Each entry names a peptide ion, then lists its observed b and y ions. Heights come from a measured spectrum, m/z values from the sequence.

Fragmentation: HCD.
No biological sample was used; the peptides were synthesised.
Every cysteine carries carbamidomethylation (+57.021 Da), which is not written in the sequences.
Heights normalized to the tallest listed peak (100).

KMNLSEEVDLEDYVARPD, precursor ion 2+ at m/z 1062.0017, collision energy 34
231.098,19 <y2>; 260.143,10 <b2>; 374.186,27 <b3>; 387.199,11 <y3>;
458.236,23 <y4>; 487.270,21 <b4>; 539.264,5 <y9^2>; 557.304,16 <y5>;
574.302,8 <b5>; 703.344,16 <b6>; 720.367,100 <y6>; 832.387,13 <b7>;
833.387,4 <b14^2>; 835.394,37 <y7>; 931.455,7 <b8>; 946.957,9 <b16^2>;
964.437,30 <y8>; 1046.482,16 <b9>; 1077.521,76 <y9>; 1192.548,57 <y10>;
1291.616,38 <y11>; 1403.636,8 <b12>; 1420.659,26 <y12>; 1549.702,12 <y13>;
1636.734,9 <y14>

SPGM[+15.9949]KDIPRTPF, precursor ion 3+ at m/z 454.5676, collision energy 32
166.086,25 <y1>; 185.092,8 <b2>; 263.139,9 <y2>; 309.174,8 <y5^2>;
316.639,4 <b6^2>; 364.187,3 <y3>; 499.758,4 <b9^2>; 520.288,5 <y4>;
550.282,8 <b10^2>; 589.305,3 <y10^2>; 617.341,100 <y5>; 632.271,11 <b6>;
637.832,4 <y11^2>; 730.425,7 <y6>; 845.452,9 <y7>; 973.547,5 <y8>

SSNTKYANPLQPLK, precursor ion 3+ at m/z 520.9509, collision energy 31
147.113,27 <y1>; 175.071,26 <b2>; 260.197,9 <y2>; 348.226,82 <y6^2>;
357.250,89 <y3>; 390.162,9 <b4>; 433.704,3 <b8^2>; 482.230,5 <b9^2>;
485.308,22 <y4>; 518.257,4 <b5>; 598.392,20 <y5>; 636.869,10 <y11^2>;
681.320,11 <b6>; 693.891,30 <y12^2>; 695.445,100 <y6>; 752.357,26 <b7>;
809.488,5 <y7>; 866.400,42 <b8>; 880.525,4 <y8>; 1043.588,12 <y9>

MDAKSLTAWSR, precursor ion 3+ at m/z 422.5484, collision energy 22
224.619,5 <y3^2>; 247.075,9 <b2>; 260.137,6 <y4^2>; 262.151,12 <y2>;
310.661,4 <y5^2>; 374.189,5 <b7^2>; 409.707,2 <b8^2>; 448.230,33 <y3>;
474.767,6 <y8^2>; 510.285,26 <y9^2>; 519.267,28 <y4>; 567.799,100 <y10^2>;
620.315,12 <y5>; 646.323,4 <b6>; 733.399,3 <y6>; 747.371,5 <b7>;
818.408,5 <b8>; 820.431,12 <y7>

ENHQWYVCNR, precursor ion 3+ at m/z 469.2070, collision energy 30
175.119,8 <y1>; 225.100,3 <y3^2>; 274.634,4 <y4^2>; 289.162,9 <y2>;
348.148,1 <b5^2>; 381.152,6 <b3>; 429.680,2 <b6^2>; 449.193,100 <y3>;
509.210,15 <b4>; 548.261,90 <y4>; 695.290,14 <b5>; 711.324,24 <y5>;
858.353,8 <b6>; 897.404,2 <y6>; 1025.462,1 <y7>

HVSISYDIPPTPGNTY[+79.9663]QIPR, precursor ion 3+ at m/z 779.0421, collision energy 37
175.119,15 <y1>; 237.135,45 <b2>; 272.172,40 <y2>; 324.167,13 <b3>;
385.256,7 <y3>; 437.251,10 <b4>; 486.221,3 <y7^2>; 513.314,6 <y4>;
524.283,13 <b5>; 563.258,53 <y9^2>; 613.782,6 <y10^2>; 662.308,6 <y11^2>;
687.346,6 <b6>; 710.835,70 <y12^2>; 756.344,14 <y5>; 802.373,100 <b7>;
857.392,16 <y6>; 915.457,32 <b8>; 971.435,12 <y7>; 1028.456,28 <y8>;
1125.509,76 <y9>; 1323.609,15 <y11>; 1420.662,5 <y12>

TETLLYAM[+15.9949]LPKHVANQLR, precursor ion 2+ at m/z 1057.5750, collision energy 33
175.119,11 <y1>; 231.098,19 <b2>; 288.203,7 <y2>; 332.145,31 <b3>;
445.229,17 <b4>; 530.305,13 <y4>; 558.313,19 <b5>; 601.342,20 <y5>;
700.410,9 <y6>; 778.922,11 <y13^2>; 837.469,17 <y7>; 965.564,9 <y8>;
1062.617,100 <y9>; 1175.701,31 <y10>; 1322.736,9 <y11>; 1393.773,15 <y12>;
1556.837,15 <y13>

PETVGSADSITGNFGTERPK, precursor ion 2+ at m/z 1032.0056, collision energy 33
227.103,77 <b2>; 244.166,9 <y2>; 328.150,82 <b3>; 400.267,18 <y3>;
427.219,17 <b4>; 484.240,5 <b5>; 571.272,7 <b6>; 642.309,5 <b7>;
687.378,36 <y6>; 757.336,28 <b8>; 818.900,15 <y16^2>; 834.447,22 <y7>;
868.434,6 <y17^2>; 910.427,8 <b18^2>; 918.958,42 <y18^2>; 948.490,17 <y8>;
983.479,6 <y19^2>; 1005.511,55 <y9>; 1106.559,100 <y10>; 1219.643,24 <y11>;
1306.675,64 <y12>; 1421.702,37 <y13>; 1492.739,22 <y14>; 1579.771,18 <y15>;
1636.792,30 <y16>

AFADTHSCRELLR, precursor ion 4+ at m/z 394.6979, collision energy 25
175.119,3 <y1>; 219.113,10 <b2>; 357.522,8 <y8^3>; 391.205,33 <y9^3>;
401.287,1 <y3>; 423.734,3 <y6^2>; 429.547,15 <y10^3>; 453.226,100 <y11^3>;
467.250,23 <y7^2>; 502.249,31 <y12^3>; 530.330,1 <y4>; 535.780,17 <y8^2>;
586.304,27 <y9^2>; 643.817,33 <y10^2>; 679.336,17 <y11^2>

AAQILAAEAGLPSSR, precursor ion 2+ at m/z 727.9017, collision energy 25
143.081,4 <b2>; 175.119,1 <y1>; 262.151,2 <y2>; 271.140,46 <b3>;
349.183,3 <y3>; 384.224,42 <b4>; 446.236,100 <y4>; 497.308,32 <b5>;
559.320,19 <y5>; 568.345,30 <b6>; 592.835,1 <y12^2>; 616.341,61 <y6>;
639.382,20 <b7>; 656.865,5 <y13^2>; 687.378,43 <y7>; 768.425,21 <b8>;
816.421,46 <y8>; 839.462,19 <b9>; 887.458,69 <y9>; 896.484,26 <b10>;
958.495,98 <y10>; 1009.568,15 <b11>; 1071.579,60 <y11>; 1184.663,18 <y12>

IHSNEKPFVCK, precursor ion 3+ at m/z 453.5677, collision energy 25
147.113,6 <y1>; 251.150,54 <b2>; 307.143,20 <y2>; 325.670,66 <y5^2>;
338.182,4 <b3>; 355.185,2 <b6^2>; 389.718,4 <y6^2>; 403.711,3 <b7^2>;
406.212,12 <y3>; 452.225,5 <b4>; 454.239,37 <y7^2>; 477.246,2 <b8^2>;
511.260,5 <y8^2>; 526.780,4 <b9^2>; 553.280,19 <y4>; 554.776,100 <y9^2>;
581.268,30 <b5>; 606.795,3 <b10^2>; 623.306,45 <y10^2>; 650.333,88 <y5>;
709.363,9 <b6>; 778.428,3 <y6>; 907.471,2 <y7>

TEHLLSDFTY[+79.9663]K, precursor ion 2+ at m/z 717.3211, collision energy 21
147.113,5 <y1>; 231.098,2 <b2>; 368.156,21 <b3>; 390.142,4 <y2>;
481.241,21 <b4>; 491.190,4 <y3>; 594.325,27 <b5>; 602.276,100 <y9^2>;
638.259,13 <y4>; 666.797,5 <y10^2>; 681.357,6 <b6>; 753.286,9 <y5>;
796.384,10 <b7>; 840.318,32 <y6>; 953.402,35 <y7>; 1044.500,2 <b9>;
1066.486,20 <y8>; 1203.545,2 <y9>

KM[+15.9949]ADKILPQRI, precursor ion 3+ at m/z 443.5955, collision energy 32
257.161,17 <y4^2>; 276.138,2 <b2>; 288.203,2 <y2>; 313.703,2 <y5^2>;
347.175,1 <b3>; 352.194,6 <b6^2>; 408.736,3 <b7^2>; 416.262,6 <y3>;
462.202,7 <b4>; 513.314,100 <y4>; 590.297,10 <b5>; 600.842,2 <y10^2>;
626.398,22 <y5>; 703.381,4 <b6>; 739.482,3 <y6>

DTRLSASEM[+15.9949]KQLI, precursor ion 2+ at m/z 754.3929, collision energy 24
132.102,2 <y1>; 245.186,3 <y2>; 373.183,2 <b3>; 373.245,8 <y3>;
486.267,3 <b4>; 501.340,4 <y4>; 568.274,3 <b10^2>; 573.299,5 <b5>;
632.304,55 <b11^2>; 644.336,8 <b6>; 648.375,5 <y5>; 688.846,100 <b12^2>;
696.879,56 <y12^2>; 731.368,10 <b7>; 777.417,1 <y6>; 860.411,11 <b8>;
864.450,2 <y7>; 935.487,2 <y8>; 1007.446,12 <b9>; 1022.519,1 <y9>;
1135.541,19 <b10>; 1263.600,1 <b11>